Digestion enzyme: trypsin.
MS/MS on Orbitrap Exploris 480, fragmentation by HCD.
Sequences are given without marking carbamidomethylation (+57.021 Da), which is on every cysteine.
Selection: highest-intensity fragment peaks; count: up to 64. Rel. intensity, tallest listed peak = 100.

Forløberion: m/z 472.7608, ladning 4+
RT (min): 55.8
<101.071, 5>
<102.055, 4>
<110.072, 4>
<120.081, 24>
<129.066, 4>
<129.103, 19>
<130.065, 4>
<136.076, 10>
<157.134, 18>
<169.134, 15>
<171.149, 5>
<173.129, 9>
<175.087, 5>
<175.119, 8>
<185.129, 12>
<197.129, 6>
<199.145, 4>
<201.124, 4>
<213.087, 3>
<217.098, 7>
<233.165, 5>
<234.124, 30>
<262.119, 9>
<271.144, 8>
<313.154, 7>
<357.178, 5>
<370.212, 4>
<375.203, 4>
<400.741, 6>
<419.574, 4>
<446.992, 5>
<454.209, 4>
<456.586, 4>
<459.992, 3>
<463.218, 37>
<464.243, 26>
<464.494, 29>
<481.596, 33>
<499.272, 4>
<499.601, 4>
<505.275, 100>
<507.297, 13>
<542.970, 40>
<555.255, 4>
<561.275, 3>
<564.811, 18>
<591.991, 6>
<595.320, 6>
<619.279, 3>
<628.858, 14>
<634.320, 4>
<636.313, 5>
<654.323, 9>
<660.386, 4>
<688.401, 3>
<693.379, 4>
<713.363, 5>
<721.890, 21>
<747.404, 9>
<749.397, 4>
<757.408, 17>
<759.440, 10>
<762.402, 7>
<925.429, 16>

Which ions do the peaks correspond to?
505.275 (y13(3+)), 542.970 (y14(3+)), 481.596 (y12(3+)), 234.124 (a2), 120.081 (Imm-F), 721.890 (y12(2+)), 157.134 (int LA-CO), 564.811 (y9(2+)), 757.408 (y13(2+)), 628.858 (y10(2+)), 507.297 (y8(2+)), 185.129 (int LA), 262.119 (b2), 175.119 (y1), 591.991 (y15(3+)), 400.741 (y6(2+)), 101.071 (Imm-Q), 171.149 (int VV-CO), 102.055 (Imm-E), 375.203 (b3), 419.574 (y10(3+)), 199.145 (int VV), 693.379 (y11(2+)), 129.066 (int AG)

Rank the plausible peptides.
NFLAGEKDNVVRQIER - strong, 90%

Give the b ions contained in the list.
b2 and b3.

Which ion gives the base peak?
m/z 505.275 corresponds to y13(3+), i.e. the last 13 residues (AGEKDNVVRQIER), charge 3+.

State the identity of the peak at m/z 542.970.
That's y14(3+) at m/z 542.970, in other words the last 14 residues (LAGEKDNVVRQIER), charge 3+.